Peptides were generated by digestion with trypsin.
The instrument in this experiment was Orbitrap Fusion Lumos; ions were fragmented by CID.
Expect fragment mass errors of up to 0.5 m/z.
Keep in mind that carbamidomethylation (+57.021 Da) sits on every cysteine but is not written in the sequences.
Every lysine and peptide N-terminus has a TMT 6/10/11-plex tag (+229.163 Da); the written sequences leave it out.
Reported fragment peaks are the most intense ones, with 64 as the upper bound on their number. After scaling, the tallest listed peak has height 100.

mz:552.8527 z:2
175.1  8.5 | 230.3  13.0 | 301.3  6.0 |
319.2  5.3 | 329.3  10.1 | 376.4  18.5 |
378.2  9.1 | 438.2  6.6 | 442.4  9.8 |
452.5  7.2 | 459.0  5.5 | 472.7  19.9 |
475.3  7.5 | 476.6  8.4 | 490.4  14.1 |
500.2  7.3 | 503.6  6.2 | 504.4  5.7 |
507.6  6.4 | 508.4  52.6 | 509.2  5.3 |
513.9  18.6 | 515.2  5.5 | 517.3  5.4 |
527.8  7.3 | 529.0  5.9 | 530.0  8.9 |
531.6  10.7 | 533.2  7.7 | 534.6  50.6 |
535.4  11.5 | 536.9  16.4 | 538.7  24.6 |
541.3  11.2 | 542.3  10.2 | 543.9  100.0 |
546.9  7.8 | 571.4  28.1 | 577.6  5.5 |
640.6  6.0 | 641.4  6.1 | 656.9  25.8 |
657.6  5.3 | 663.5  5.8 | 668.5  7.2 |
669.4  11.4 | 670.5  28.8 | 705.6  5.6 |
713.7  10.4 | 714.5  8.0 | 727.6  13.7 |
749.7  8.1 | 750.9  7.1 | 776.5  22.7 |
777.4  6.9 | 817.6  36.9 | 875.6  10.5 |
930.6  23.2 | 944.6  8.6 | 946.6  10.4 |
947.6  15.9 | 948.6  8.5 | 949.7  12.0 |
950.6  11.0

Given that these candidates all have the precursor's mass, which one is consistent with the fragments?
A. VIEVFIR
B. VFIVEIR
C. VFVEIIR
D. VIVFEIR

A
For the b and y ions, the match counts are 10 for A, 6 for B, 7 for C and 8 for D.

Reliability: 99%
Annotation:
y1 175.1
y4 534.6
y5 663.5
y6 776.5
b1 329.3
b2 442.4
b3 571.4
b4 670.5
b5 817.6
b6 930.6
y4-NH3 517.3
a1 301.3
precursor-H2O²⁺ 543.9
y4 M+1 535.4
y6 M+1 777.4